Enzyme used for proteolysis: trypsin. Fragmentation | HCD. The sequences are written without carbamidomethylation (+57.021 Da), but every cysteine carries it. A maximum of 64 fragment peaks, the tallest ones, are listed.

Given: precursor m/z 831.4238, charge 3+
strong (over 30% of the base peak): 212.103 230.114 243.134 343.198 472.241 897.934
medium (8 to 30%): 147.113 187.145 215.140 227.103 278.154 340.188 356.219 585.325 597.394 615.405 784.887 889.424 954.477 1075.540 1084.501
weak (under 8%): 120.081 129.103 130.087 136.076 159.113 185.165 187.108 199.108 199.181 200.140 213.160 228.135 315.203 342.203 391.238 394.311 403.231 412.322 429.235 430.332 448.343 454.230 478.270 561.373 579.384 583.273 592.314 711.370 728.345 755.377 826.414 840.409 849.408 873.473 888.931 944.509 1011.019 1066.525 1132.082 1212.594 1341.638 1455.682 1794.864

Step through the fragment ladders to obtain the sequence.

Given a precursor m/z of 831.4238 and a charge of 3+, the neutral mass equals 2491.250 Da.

y ions in order from the C-terminus, measured from water plus a proton (19.018):
y1 147.113: +128.095 = K
y2 278.154: +131.041 = M
y3 391.238: +113.084 = L/I
y4 478.270: +87.032 = S
y5 592.314: +114.044 = N
y6 755.377: +163.063 = Y
y7 826.414: +71.037 = A
y9 1084.501: +258.087 = possibly E + E
y10 1212.594: +128.093 = K
y11 1341.638: +129.044 = E
y12 1455.682: +114.044 = N
y 1794.864: +339.182 = a gap of unknown composition
Last y ion to whole peptide (MH+): 697.39 = a gap of unknown composition

In the b series, reading runs from the N-terminus and begins at a proton (1.007):
b2 230.114: +229.107 = a mass that would fit Q + T
b3 343.198: +113.084 = L/I
b4 472.241: +129.043 = E
b5 585.325: +113.084 = L/I

Joining the ladders at b 585.325 and y 1794.864: 113.08 = L/I

These steps get as far as [gap 229.107]LELL[gap 339.182]NEK[gap 258.087]AYNSLMK, leaving the gaps open. L = Leu or Ile.

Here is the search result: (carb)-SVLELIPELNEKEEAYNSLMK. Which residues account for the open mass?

The gap of 229.107 is (carb)-SV, calculated 229.106.
The gap of 339.182 is PEL, calculated 339.179.
The gap of 258.087 is EE, calculated 258.085.
Peptide mass: 2491.252 Da (calculated).

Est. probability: 0.99
Labelled peaks:
129.103  y1-H2O
130.087  y1-NH3
136.076  imm. Y
147.113  y1
185.165  int(VL-CO)
199.108  int(PE-CO)
200.140  int(LN-CO)
212.103  b2-H2O
213.160  int(VL)
215.140  int(LE-CO)
227.103  int(PE)
228.135  int(LN)
230.114  b2
243.134  int(LE)
278.154  y2
315.203  a3
340.188  int(IPE)
342.203  int(VLE)
343.198  b3
356.219  int(LEL)
391.238  y3
454.230  b4-H2O
472.241  b4
478.270  y4
583.273  int(PELNE)
585.325  b5
592.314  y5
711.370  int(PELNEK)
728.345  y12(2+)
755.377  y6
784.887  y13(2+)
826.414  y7
840.409  y14-H2O(2+)
849.408  y14(2+)
888.931  y15-H2O(2+)
889.424  y15-NH3(2+)
897.934  y15(2+)
954.477  y16(2+)
1011.019  y17(2+)
1066.525  y18-H2O(2+)
1075.540  y18(2+)
1084.501  y9
1132.082  y19(2+)
1212.594  y10
1341.638  y11
1455.682  y12
1794.864  y15